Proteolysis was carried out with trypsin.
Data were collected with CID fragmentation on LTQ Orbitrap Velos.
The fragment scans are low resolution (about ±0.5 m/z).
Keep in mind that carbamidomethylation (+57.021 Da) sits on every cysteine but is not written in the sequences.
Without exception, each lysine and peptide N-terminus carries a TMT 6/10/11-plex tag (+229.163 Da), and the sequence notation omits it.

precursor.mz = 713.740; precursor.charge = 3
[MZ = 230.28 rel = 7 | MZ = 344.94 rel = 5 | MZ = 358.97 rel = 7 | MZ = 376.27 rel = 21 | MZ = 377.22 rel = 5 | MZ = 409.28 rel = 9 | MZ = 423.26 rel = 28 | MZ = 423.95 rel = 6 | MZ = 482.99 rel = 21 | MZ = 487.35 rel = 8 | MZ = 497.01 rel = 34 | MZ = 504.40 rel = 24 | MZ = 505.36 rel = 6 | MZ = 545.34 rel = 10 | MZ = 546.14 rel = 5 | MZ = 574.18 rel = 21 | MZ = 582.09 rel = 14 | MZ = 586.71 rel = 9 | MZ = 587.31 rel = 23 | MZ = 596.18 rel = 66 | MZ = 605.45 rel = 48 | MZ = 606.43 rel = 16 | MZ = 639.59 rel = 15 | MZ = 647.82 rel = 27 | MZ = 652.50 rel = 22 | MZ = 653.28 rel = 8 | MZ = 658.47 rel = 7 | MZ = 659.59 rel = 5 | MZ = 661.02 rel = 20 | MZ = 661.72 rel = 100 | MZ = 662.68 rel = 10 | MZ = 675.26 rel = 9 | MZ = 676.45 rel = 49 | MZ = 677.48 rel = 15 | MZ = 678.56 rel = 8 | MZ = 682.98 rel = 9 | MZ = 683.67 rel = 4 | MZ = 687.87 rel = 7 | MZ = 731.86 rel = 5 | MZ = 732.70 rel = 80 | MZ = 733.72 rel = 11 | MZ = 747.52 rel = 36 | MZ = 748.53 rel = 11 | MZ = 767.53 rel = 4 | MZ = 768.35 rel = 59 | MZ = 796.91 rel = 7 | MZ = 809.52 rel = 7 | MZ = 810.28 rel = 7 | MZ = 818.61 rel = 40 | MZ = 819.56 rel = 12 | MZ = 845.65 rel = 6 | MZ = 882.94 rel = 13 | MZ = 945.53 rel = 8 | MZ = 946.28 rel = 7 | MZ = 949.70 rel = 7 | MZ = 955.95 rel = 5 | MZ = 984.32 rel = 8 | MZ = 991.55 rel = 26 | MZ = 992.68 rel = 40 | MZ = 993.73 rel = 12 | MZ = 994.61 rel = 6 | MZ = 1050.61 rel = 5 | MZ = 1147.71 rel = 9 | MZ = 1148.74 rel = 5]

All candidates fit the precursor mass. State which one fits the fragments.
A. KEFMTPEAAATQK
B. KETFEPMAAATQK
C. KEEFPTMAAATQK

C
b and y ions that find a matching peak: 14 for A, 17 for B and 24 for C.

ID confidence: confident
Ions assigned:
* 358.97 = b2++
* 376.27 = y1
* 377.22 = y1 iso1
* 423.26 = b3++
* 487.35 = y2-NH3
* 497.01 = b4++
* 504.40 = y2
* 505.36 = y2 iso1
* 545.34 = b5++
* 596.18 = b6++
* 605.45 = y3
* 606.43 = y3 iso1
* 647.82 = y10++
* 652.50 = b7-H2O++
* 658.47 = y4-H2O
* 661.72 = b7++
* 676.45 = y4
* 677.48 = y4 iso1
* 732.70 = b9++
* 747.52 = y5
* 748.53 = y5 iso1
* 768.35 = b10++
* 809.52 = b11-H2O++
* 818.61 = b11++ or y6
* 845.65 = b3
* 882.94 = b12++
* 949.70 = y7
* 992.68 = b4
* 993.73 = b4 iso1
* 1050.61 = y8
* 1147.71 = y9
* 1148.74 = y9 iso1